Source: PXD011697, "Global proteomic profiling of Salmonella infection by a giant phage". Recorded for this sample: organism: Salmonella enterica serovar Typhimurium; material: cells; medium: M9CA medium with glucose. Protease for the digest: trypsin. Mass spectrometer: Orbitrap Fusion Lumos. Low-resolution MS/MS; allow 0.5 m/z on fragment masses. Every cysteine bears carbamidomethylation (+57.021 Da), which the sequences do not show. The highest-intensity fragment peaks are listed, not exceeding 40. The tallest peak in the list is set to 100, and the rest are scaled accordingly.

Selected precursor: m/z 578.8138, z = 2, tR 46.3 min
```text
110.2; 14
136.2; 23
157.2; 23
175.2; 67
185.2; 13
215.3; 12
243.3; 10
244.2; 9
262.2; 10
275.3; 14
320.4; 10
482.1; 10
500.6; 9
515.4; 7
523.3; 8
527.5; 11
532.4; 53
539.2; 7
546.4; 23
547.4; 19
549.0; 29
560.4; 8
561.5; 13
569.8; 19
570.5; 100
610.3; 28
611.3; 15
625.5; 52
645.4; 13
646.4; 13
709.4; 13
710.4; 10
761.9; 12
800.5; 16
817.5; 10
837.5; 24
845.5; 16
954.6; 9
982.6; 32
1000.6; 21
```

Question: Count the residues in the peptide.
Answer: A total of 9 residues.

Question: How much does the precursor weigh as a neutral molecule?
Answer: 1155.613 Da, where the mass equals 2 times (m/z − 1.00728).

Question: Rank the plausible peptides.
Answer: RYPDLSLHR
Confidence in the match: 0.99

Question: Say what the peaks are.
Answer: 110.2 immonium H; 136.2 immonium Y; 157.2 y1-H2O; 175.2 y1; 320.4 b2; 515.4 b4-NH3; 532.4 b4; 569.8 parent-H2O(2+); 625.5 y5; 645.4 b5; 817.5 a7; 837.5 y7; 845.5 b7; 954.6 a8; 982.6 b8; 1000.6 y8

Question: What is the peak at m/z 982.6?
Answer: mz=982.6; ion=b8; description=the first 8 residues (RYPDLSLH), charge 1+

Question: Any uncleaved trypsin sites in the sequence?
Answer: Missed sites: 1, after R1.